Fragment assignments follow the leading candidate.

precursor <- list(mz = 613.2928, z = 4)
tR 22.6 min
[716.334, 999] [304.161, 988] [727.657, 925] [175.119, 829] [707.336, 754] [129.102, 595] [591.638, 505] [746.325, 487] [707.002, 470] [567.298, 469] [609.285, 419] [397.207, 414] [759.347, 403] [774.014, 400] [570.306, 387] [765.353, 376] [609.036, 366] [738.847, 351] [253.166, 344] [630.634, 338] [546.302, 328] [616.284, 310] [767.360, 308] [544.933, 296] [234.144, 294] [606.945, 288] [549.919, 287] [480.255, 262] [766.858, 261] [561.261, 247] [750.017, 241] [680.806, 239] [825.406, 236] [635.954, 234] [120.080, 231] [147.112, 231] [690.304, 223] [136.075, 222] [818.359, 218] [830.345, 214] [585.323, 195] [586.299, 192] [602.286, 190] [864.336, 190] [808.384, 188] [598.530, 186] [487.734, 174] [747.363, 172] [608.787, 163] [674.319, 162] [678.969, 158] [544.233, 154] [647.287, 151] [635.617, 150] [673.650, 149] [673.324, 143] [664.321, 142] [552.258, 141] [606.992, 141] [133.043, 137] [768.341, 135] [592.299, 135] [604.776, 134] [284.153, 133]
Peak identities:
175.119	y1 +R
304.161	y2 +E
561.261	y4 +QE
690.304	y5 +E
818.359	y6 +Q
487.734	y7 2+ +R
552.258	y8 2+ +E
616.284	y9 2+ +Q
680.806	y10 2+ +E
746.325	y11 2+ +M
549.919	y12 3+ +R
635.617	y14 3+ +QE
727.657	y16 3+ +FE
546.302	b4
480.255	b7 2+ +QER
674.319	b10 2+ +MEQ
738.847	b11 2+ +E
544.933	b12 3+ +R
630.634	b14 3+ +QE
673.324	b15 3+ +Q
716.334	b16 3+ +E
759.347	b17 3+ +E
544.233	y4-NH3
253.166	b2-NH3
808.384	b12-NH3 2+
608.787	precursor-H2O 4+
609.036	precursor-NH3 4+
120.080	imm. F
609.285	precursor-NH3 4+ M+1
635.954	y14 3+ M+1
Matches:
1) LRFEQERMEQERQEQEER (prob. 99%)
PTMs: none | Measured neutral mass: 2449.142 Da | Residues whose order the peaks leave open: L1-R2, F3-E4, Q5-E6

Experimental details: Sample source (organism): Homo sapiens. Sample conditions: clinical group: histologically normal; time: fetal; material: testis; extract: basic reversed-phase peptide fractionation; method: basic reversed-phase fractionation, LTQ Orbitrap Elite; fraction: 29. Digestion enzyme: trypsin. Peptide fragmentation: HCD.